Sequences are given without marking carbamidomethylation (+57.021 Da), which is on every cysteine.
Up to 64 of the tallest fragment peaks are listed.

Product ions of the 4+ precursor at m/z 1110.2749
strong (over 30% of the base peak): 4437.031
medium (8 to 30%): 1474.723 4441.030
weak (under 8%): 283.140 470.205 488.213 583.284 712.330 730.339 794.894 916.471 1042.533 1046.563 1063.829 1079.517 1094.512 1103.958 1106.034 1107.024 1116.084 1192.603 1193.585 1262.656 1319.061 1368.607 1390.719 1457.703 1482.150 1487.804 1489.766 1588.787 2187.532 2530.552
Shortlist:
- QGAFTLETQKYPDAMNHCDFPSVVLNPGQLYDHQVVYR | 60%
Observed mass: 4437.070 Da
Peak assignments: {"916.471": "y(7)", "1079.517": "y(8)", "1192.603": "y(9)", "1474.723": "y(12)", "1588.787": "y(13)", "794.894": "y(13)²⁺", "1042.533": "y(18)²⁺", "1116.084": "y(19)²⁺", "1457.703": "y(12)-NH3", "488.213": "b(5)-NH3", "730.339": "b(7)-NH3", "1106.034": "prec-NH3⁴⁺", "283.140": "int(PGQ)"}

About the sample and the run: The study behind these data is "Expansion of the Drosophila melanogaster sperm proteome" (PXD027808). Organism(s): Drosophila melanogaster. The sample: strain: w1118; material: sperm from seminal vesicles; time: 7 days old; medium: cornmeal medium. Digested with trypsin. Data were collected on Q Exactive.